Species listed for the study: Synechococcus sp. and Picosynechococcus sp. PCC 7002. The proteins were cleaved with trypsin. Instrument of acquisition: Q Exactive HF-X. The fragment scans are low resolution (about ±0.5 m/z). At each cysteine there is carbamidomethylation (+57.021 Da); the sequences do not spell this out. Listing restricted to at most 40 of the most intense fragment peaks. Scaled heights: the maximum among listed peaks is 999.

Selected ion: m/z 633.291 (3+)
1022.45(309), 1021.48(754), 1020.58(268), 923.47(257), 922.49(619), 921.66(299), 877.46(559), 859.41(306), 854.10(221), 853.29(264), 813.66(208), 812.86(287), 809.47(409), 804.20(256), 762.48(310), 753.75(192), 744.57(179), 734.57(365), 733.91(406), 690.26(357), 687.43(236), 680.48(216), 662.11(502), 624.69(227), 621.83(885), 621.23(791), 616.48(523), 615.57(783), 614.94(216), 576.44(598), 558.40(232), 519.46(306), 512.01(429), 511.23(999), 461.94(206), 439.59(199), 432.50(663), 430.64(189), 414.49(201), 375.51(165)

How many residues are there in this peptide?
It contains 17 residues.

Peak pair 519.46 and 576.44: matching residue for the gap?
The distance between the peaks is 56.98, which fits the residue mass of glycine (G), 57.02.

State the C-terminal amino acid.
R, arginine.

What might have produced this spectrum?
CIENYELVDEGGSGTVR (confidence 99%)

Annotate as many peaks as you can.
- 432.50: y4
- 439.59: y9(2+)
- 461.94: b7(2+)
- 511.23: b8(2+)
- 519.46: y5
- 558.40: y6-H2O
- 576.44: y6
- 662.11: b11(2+)
- 680.48: b5
- 690.26: b12(2+)
- 733.91: b13(2+)
- 762.48: y8 or b14(2+)
- 804.20: y15-H2O(2+) or b15-H2O(2+)
- 809.47: b6
- 812.86: b15(2+) or y15(2+)
- 877.46: y9
- 922.49: b7
- 923.47: b7+i
- 1021.48: b8
- 1022.45: b8+i